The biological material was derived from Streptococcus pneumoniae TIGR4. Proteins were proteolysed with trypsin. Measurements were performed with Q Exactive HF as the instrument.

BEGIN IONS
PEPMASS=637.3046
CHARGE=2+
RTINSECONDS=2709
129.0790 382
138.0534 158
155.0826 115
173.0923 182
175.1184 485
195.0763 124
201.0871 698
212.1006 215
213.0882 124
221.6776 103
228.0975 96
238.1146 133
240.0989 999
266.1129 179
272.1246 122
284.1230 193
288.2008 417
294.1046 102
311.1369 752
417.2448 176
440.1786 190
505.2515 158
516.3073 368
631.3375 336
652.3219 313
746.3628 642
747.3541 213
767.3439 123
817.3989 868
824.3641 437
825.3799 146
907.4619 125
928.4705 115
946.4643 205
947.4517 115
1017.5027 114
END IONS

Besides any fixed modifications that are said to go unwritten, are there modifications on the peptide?
The answer is no.

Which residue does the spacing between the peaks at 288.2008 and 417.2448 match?
Difference 129.0440, in line with glutamate (E) (residue mass 129.0426).

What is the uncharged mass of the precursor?
From (m/z − 1.00728) × 2 we get 1272.595 Da.

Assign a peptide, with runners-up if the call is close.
{"QQAEADDVEIR": 0.99}

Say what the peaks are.
| m/z | ion |
|---|---|
| 173.0923 | int AE-CO |
| 175.1184 | y1 |
| 201.0871 | int AE |
| 240.0989 | b2-NH3 |
| 272.1246 | int AEA |
| 288.2008 | y2 |
| 311.1369 | b3-NH3 |
| 417.2448 | y3 |
| 440.1786 | b4-NH3 |
| 516.3073 | y4 |
| 631.3375 | y5 |
| 746.3628 | y6 |
| 817.3989 | y7 |
Apparently also in the isolation window: ETAM[Oxidation]GDFAQMR, 2+, precursor 636.77. Ions: y4 505.2515, y5 652.3219, y6 767.3439, y7 824.3641